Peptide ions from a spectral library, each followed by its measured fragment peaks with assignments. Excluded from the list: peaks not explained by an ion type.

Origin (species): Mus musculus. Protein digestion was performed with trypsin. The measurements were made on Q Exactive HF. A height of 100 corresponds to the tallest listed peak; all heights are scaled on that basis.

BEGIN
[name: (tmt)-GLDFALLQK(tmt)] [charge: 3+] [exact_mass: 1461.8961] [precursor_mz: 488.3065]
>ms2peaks
120.081 → 18 = immonium F
230.170 → 40 = whole tag
244.157 → 5 = y2-NH3++
376.276 → 67 = y1
504.334 → 41 = y2
515.303 → 100 = b3
617.419 → 8 = y3
634.376 → 9 = a4
662.371 → 53 = b4
705.414 → 10 = a5
733.407 → 57 = b5
846.491 → 5 = b6
END
Probability: 0.99

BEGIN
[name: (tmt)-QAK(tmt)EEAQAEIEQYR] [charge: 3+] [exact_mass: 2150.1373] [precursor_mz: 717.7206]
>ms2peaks
136.076 → 14 = immonium Y
158.093 → 15 = y1-NH3
175.119 → 34 = y1
230.170 → 100 = whole tag
321.155 → 3 = y2-NH3
330.234 → 3 = a1
338.182 → 3 = y2
358.229 → 18 = b1
401.270 → 3 = a2
429.266 → 7 = b2
448.231 → 3 = y3-H2O
458.287 → 8 = b4++
466.241 → 12 = y3
522.808 → 15 = b5++
558.327 → 6 = b6++
595.283 → 2 = y4
622.356 → 17 = b7++
657.875 → 12 = b8++
708.366 → 9 = y5
713.883 → 2 = b9-NH3++
722.397 → 19 = b9++
897.464 → 6 = y13++
908.445 → 7 = y7
1036.506 → 3 = y8
1107.542 → 10 = y9
1236.580 → 7 = y10
1365.628 → 3 = y11
END
Probability: 0.99

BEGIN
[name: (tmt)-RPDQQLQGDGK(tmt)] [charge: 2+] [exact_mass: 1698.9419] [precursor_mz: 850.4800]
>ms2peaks
213.087 → 2 = int PD
230.170 → 77 = whole tag
341.145 → 4 = int PDQ
376.276 → 16 = y1
386.271 → 40 = b1
433.297 → 100 = y2
469.204 → 2 = int PDQQ
548.326 → 3 = y3
581.325 → 26 = b3-NH3
598.351 → 83 = b3
605.346 → 19 = y4
709.384 → 4 = b4-NH3
716.377 → 3 = y5-NH3
726.411 → 7 = b4
733.404 → 9 = y5
837.442 → 8 = b5-NH3
841.965 → 21 = parent-NH3++
846.487 → 3 = y6
939.556 → 3 = a6
967.553 → 3 = b6
974.548 → 3 = y7
1078.587 → 2 = b7-NH3
1085.581 → 3 = y8-NH3
1102.604 → 12 = y8
1250.633 → 4 = b9-NH3
1267.660 → 44 = b9
1314.688 → 12 = y10
1324.684 → 2 = b10
END
Probability: 0.99

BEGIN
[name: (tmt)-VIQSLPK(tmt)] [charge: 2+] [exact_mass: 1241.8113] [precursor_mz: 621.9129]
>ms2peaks
216.098 → 2 = int QS
230.170 → 100 = whole tag
242.150 → 3 = int IQ
301.243 → 20 = a1
311.171 → 4 = int IQS-H2O
329.181 → 4 = int IQS
329.238 → 35 = b1
376.275 → 17 = y1
414.327 → 4 = a2
442.323 → 14 = b2
473.328 → 62 = y2
542.386 → 2 = a3
570.381 → 16 = b3
586.412 → 4 = y3
629.419 → 5 = a4
639.402 → 6 = b4-H2O
657.413 → 21 = b4
673.444 → 7 = y4
742.501 → 6 = a5
752.487 → 4 = b5-H2O
770.497 → 8 = b5
784.475 → 3 = y5-NH3
801.502 → 4 = y5
914.587 → 4 = y6
END
Probability: 0.99

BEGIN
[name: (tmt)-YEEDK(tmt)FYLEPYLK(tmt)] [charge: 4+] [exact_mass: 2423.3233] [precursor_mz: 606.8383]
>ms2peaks
120.081 → 48 = immonium F
136.076 → 67 = immonium Y
230.170 → 100 = whole tag
233.128 → 44 = int PY-CO
243.134 → 3 = int LE
261.123 → 14 = int PY
375.241 → 3 = y4++
376.276 → 85 = y1
393.233 → 12 = b1
489.360 → 83 = y2
494.279 → 2 = a2
522.276 → 9 = b2
553.300 → 2 = b5-H2O++
562.306 → 56 = b5++
626.835 → 2 = b6-H2O++
635.839 → 57 = b6++
651.317 → 8 = b3
652.423 → 33 = y3
717.371 → 38 = b7++
749.476 → 31 = y4
766.346 → 39 = b4
773.912 → 7 = b8++
774.415 → 8 = b8++ iso1
838.432 → 10 = b9++
END
Probability: 0.99

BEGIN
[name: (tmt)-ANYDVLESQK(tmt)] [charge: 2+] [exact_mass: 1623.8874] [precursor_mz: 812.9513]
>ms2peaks
136.076 → 7 = immonium Y
230.171 → 100 = whole tag
273.213 → 13 = a1
301.208 → 18 = b1
376.276 → 23 = y1
387.256 → 3 = a2
393.141 → 3 = int NYD
415.251 → 15 = b2
487.309 → 2 = y2-NH3
504.335 → 7 = y2
550.320 → 9 = a3
578.314 → 7 = b3
591.367 → 13 = y3
676.315 → 3 = b4-NH3
693.342 → 48 = b4
702.400 → 3 = y4-H2O
720.410 → 11 = y4
792.411 → 14 = b5
833.493 → 8 = y5
905.495 → 5 = b6
932.562 → 5 = y6
1034.538 → 7 = b7
1047.589 → 2 = y7
END
Probability: 0.99